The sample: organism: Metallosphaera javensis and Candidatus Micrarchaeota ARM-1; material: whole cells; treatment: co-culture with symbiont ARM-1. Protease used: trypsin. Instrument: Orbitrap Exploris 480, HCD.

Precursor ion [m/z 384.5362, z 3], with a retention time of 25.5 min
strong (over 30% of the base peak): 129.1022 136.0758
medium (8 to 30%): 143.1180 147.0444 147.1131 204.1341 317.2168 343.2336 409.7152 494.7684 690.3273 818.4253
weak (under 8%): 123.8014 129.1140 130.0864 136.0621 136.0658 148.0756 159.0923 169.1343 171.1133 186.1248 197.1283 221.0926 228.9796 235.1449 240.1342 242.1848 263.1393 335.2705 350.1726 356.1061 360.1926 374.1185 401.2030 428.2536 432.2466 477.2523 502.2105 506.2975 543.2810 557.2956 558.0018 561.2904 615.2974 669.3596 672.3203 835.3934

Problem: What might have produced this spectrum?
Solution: {"YGLKEEDLGK": 0.99}

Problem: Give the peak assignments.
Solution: 147.1131 = y1 | 204.1341 = y2 | 317.2168 = y3 | 432.2466 = y4 | 561.2904 = y5 | 690.3273 = y6 | 818.4253 = y7 | 409.7152 = y7++ | 494.7684 = y9++ | 221.0926 = b2 | 835.3934 = b7 | 129.1022 = y1-H2O | 130.0864 = y1-NH3 | 186.1248 = y2-H2O | 543.2810 = y5-H2O | 672.3203 = y6-H2O | 401.2030 = y7-NH3++ | 143.1180 = internal GL-CO | 171.1133 = internal GL | 242.1848 = internal LK | 356.1061 = internal EED-H2O | 374.1185 = internal EED | 428.2536 = internal GLKE | 502.2105 = internal KEED | 136.0758 = imm(Y)

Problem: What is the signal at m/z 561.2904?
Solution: m/z 561.2904 is y5: the last 5 residues (EDLGK), charge 1+.

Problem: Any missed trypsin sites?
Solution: 1 missed: after K4.